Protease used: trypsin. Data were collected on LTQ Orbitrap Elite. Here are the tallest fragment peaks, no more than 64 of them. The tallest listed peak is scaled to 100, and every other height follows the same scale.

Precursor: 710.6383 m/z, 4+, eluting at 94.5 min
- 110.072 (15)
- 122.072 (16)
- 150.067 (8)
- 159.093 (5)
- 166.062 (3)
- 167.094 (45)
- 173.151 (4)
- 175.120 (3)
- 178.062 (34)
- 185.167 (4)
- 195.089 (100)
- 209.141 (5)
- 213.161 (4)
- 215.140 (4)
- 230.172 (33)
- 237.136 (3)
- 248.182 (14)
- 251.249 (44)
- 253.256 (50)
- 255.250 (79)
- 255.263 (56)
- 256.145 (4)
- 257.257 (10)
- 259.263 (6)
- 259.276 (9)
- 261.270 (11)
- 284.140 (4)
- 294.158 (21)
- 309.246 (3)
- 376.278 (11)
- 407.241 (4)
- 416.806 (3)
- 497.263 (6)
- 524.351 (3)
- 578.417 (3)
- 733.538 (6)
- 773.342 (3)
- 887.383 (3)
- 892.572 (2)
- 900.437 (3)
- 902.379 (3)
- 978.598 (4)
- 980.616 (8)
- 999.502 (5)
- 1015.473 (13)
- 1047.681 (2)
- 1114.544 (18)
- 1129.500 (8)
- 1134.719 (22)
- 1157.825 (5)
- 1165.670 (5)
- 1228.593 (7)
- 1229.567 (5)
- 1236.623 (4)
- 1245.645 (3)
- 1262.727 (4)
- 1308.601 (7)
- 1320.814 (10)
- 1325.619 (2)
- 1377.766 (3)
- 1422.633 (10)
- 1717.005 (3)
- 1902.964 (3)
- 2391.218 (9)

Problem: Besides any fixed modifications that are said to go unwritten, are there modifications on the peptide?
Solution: Yes, modified as follows: a TMT 6/10/11-plex tag on K20 and a TMT 6/10/11-plex tag on K21.

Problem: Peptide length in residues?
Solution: Peptide length = 21 residues.

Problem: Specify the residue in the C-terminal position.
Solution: It is lysine (K).

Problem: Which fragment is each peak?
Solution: y1 +K(tmt) at 376.278, y2 +K(tmt) at 733.538, y3++ +V at 416.806, y5 +TN at 1047.681, y5++ at 524.351, y6 +S at 1134.719, y7 +W at 1320.814, b2 +GH at 195.089, b3 +V at 294.158, b4 +L at 407.241, b12 at 1308.601, a2 at 167.094, imm H at 110.072, imm W at 159.093, cleaved tag at 230.172

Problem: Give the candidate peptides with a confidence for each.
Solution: {"GHVLEIRGESDDNPWSTNVK(tmt)K(tmt)": "high, 99%"}

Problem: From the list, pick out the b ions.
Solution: b2, b3, b4 and b12.